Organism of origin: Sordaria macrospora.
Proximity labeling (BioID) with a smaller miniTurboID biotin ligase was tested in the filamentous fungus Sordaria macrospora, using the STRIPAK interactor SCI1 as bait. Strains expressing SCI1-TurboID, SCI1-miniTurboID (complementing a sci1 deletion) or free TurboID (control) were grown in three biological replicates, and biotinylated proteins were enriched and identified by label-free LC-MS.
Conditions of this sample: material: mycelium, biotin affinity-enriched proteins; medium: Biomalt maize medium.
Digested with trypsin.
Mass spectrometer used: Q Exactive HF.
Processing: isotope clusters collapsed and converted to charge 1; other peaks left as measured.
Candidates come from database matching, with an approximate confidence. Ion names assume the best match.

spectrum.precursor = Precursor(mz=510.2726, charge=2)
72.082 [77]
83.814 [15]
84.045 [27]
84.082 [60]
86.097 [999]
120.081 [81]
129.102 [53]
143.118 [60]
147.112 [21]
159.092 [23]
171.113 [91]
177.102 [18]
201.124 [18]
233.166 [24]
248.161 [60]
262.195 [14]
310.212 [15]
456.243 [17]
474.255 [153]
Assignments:
y1+: 147.11
y2+: 248.16
y4+: 474.26
b2+: 171.11
y1-H2O+: 129.10
y4-H2O+: 456.24
a2+: 143.12
immonium E-H2O: 84.05
immonium K-NH3: 84.08
immonium L/I: 86.10
immonium F: 120.08
First choice: IGLFDPETK
Probability correct: 95%
Competing matches: n/a
Calculated mass: 1018.5335 Da; Intensity explained: 89%; Cleavages seen: 4 of 8; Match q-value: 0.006; Protein's organism: Sordaria macrospora; Residues the ladder does not order: I1-G2, L3-D5, P6-E7